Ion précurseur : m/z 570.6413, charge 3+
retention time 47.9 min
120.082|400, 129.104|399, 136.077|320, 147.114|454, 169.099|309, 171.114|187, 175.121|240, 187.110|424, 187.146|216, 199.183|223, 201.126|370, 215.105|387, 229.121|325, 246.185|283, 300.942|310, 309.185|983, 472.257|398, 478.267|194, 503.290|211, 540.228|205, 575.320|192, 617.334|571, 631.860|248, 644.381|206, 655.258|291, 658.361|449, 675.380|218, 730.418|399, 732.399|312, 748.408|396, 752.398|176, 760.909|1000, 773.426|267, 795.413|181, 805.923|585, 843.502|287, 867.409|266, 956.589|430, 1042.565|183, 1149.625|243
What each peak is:
147.114: y1
246.185: y2
503.290: y5
617.334: y6
730.418: y7
843.502: y8
956.589: y9
748.408: y14(2+)
805.923: y15(2+)
215.105: b2
655.258: b6
867.409: b8
129.104: y1-18
187.110: a2
Putative peptide: VDMGDHVIIINAGEVK [99%]
Theoretical neutral mass: 1708.8818 Da
Intensity explained: 39%
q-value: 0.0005
Protein match: Large ribosomal subunit protein uL13 (rplM, A0A9Q3SY02)
Position in protein: 49-64
Measured neutral mass: 1708.902 Da
Specificity: one end was not made by the enzyme

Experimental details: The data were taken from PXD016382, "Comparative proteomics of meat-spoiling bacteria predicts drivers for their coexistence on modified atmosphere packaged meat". Sample details: material: bacterial cells; medium: meat simulation medium; time: exponential growth phase. Enzyme: trypsin. Spectra from Q Exactive HF-X, fragmentation method HCD.